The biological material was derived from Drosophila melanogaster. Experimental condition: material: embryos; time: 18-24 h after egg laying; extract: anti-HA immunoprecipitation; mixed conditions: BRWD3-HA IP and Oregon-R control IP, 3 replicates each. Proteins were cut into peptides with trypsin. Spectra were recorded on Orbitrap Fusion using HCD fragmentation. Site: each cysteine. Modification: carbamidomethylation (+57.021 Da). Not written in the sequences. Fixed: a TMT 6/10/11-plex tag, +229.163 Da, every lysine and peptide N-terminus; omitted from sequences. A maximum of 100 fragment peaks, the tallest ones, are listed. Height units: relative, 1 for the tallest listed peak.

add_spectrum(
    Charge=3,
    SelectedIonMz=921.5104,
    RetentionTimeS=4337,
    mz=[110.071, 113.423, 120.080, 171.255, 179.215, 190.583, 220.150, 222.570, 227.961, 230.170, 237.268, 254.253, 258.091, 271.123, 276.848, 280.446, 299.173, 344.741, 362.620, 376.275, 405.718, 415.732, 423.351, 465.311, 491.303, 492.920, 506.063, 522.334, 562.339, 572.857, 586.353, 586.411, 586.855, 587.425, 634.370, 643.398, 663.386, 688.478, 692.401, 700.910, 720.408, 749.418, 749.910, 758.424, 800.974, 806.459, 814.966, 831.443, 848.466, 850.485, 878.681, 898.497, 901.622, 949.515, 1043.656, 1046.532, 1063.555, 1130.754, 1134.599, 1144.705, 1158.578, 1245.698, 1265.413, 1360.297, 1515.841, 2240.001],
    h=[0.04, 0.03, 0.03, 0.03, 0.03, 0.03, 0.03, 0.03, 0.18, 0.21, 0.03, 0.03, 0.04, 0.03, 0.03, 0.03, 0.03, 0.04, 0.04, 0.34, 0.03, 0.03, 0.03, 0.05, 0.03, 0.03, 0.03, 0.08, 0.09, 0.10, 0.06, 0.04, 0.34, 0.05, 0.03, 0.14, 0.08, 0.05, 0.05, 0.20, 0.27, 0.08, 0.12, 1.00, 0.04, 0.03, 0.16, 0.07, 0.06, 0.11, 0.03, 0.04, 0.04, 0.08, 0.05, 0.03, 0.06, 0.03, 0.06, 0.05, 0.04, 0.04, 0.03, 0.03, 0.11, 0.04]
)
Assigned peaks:
758.424 → b9++
586.855 → b6++
376.275 → y1
720.408 → y5
230.170 → tag ion
700.910 → b8++
814.966 → b10++
643.398 → b7++
749.910 → b9-NH3++
850.485 → b11++
1515.841 → b9
562.339 → y3
749.418 → b9-H2O++
949.515 → y7
522.334 → b5++
663.386 → y4
831.443 → y6-NH3
1063.555 → y8
848.466 → y6
1134.599 → y9
1043.656 → b5
692.401 → b8-NH3++
587.425 → b1
688.478 → b2
465.311 → b4++
898.497 → b12-H2O++
344.741 → b2++
1046.532 → y8-NH3
491.303 → y2
415.732 → y6-H2O++
299.173 → internal-LAN
806.459 → b10-NH3++
Match: KTLQNELDDLANTQGTADK
Chance of being right: 99%
Chemical formula: C109[13C]12H203N28[15N]3O41
Theoretical neutral mass: 2761.5066 Da
Explained intensity: 75%
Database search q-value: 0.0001
From protein: Myosin heavy chain, non-muscle (zip, Q99323)
Species: Drosophila melanogaster
Precursor neutral mass: 2761.509 Da